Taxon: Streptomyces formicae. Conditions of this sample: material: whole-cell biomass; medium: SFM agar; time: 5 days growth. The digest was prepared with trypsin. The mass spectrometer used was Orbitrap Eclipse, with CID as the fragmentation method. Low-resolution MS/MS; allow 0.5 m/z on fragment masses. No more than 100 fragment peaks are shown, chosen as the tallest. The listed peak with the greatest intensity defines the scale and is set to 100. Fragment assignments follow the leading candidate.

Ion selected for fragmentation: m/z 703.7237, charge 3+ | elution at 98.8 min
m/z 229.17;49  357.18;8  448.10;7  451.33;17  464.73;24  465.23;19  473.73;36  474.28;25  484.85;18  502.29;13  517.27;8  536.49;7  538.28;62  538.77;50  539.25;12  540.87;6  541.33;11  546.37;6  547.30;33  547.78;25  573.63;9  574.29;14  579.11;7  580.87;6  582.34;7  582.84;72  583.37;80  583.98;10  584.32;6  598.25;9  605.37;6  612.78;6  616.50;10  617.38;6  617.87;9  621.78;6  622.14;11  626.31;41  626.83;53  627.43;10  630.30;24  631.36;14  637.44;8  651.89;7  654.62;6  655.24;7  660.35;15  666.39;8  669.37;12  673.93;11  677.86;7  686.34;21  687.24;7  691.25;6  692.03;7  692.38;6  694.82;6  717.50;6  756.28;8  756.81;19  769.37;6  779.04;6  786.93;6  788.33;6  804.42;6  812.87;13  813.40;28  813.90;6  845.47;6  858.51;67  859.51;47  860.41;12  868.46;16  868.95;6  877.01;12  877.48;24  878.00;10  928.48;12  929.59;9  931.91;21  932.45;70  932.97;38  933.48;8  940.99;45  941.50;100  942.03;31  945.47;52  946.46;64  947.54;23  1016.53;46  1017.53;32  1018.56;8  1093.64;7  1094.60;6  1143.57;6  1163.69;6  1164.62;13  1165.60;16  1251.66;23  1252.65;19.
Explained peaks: y2 +PL at 229.17, y3 +Q at 357.18, y5 +LQ at 598.25, y7 +PY at 858.51, y8 +S at 945.47, y9 +A at 1016.53, y10 +F at 1163.69, b2 +(+304.21)-LV at 517.27, b3 +V at 616.50, b5 +DN at 845.47, b6 +T at 946.46, b7 +F at 1093.64, b8 +A at 1164.62, b8++ at 582.84, b9 +S at 1251.66, b9++ at 626.83, b12++ +PYL at 813.40, b13++ +Q at 877.01, b14++ +Q at 941.50, y8-NH3 or b6-H2O at 928.48, y7 isotope at 859.51, b6 isotope at 947.54, y9 isotope at 1017.53, b9 isotope at 1252.65
Suggested sequence: (+304.21)-LVVDNTFASPYLQQPL
Est. probability: 0.99
Modifications: a TMTpro tag on the N-terminus; Chemical formula: C92[13C]7H154N20[15N]2O28; Mass error: +0.7 ppm; Cleavages seen: 11 of 15; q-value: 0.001; Precursor neutral mass: 2108.149 Da; Specificity: one end was not made by the enzyme; Stretches of unproven order: L1-V2, D4-N5, P10-Y11, P15-L16